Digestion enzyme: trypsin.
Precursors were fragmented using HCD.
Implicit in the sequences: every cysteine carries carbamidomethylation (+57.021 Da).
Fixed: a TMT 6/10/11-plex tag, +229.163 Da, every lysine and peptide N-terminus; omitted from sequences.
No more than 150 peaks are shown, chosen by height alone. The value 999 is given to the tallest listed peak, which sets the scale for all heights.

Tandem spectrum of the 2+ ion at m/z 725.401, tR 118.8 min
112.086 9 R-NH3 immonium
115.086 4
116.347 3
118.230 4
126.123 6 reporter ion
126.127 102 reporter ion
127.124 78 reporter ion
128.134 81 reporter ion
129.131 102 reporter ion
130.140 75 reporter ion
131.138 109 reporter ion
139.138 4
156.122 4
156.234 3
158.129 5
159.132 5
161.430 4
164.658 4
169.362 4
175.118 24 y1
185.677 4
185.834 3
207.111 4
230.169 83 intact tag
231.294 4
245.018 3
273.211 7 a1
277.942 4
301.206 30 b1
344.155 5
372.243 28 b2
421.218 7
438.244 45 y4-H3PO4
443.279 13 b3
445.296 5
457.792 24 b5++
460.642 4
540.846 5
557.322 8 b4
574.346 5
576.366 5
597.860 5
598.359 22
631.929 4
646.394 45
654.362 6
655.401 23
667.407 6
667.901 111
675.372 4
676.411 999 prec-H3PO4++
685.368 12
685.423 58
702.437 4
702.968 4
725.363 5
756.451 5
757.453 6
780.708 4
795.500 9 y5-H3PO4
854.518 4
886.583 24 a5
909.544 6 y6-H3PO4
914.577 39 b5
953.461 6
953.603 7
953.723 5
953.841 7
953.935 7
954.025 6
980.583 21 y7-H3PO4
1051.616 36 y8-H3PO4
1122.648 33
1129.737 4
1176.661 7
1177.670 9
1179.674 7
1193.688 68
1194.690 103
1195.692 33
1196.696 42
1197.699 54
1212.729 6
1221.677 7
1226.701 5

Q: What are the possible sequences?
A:
1) AAANKPPS(ph)R [very strong, 99%]

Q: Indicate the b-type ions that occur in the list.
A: b1, b2, b3, b4 and b5.

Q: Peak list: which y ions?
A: y1.

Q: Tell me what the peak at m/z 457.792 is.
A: Peak m/z 457.792 -> b5++: the first 5 residues (AAANK), charge 2+.